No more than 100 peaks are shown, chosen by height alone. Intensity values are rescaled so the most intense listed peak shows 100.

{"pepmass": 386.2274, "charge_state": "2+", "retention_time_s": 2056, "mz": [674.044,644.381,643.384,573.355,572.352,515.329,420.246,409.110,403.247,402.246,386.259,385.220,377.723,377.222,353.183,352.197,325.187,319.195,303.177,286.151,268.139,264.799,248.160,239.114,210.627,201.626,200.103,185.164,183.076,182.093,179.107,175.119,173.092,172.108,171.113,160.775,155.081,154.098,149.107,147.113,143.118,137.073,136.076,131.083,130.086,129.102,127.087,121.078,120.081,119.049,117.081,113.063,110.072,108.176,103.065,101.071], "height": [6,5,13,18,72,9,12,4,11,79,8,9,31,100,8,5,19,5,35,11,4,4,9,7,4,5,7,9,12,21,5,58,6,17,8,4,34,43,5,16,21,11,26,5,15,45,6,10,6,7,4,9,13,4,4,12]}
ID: QAGLVQR, 99%
Elemental formula: C32H58N12O10 | Calculated monoisotopic mass: 770.4399 Da | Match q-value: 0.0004
Annotated peaks: 101.07 a1, 143.12 internal GL-CO, 171.11 internal GL, 172.11 a2, 175.12 y1, 182.09 b2-H2O, 183.08 b2-NH3, 200.10 b2, 239.11 b3-H2O, 286.15 y2-NH3, 303.18 y2, 352.20 b4-H2O, 353.18 b4-NH3, 377.22 precursor-H2O²⁺, 377.72 precursor-H2O²⁺ isotope, 402.25 y3, 403.25 y3 isotope, 515.33 y4, 572.35 y5, 573.36 y5 isotope, 643.38 y6

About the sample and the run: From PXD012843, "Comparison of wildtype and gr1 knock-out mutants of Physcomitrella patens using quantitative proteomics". Organism of origin: Physcomitrium patens. Protein cleavage by trypsin. Acquired on Q Exactive with HCD.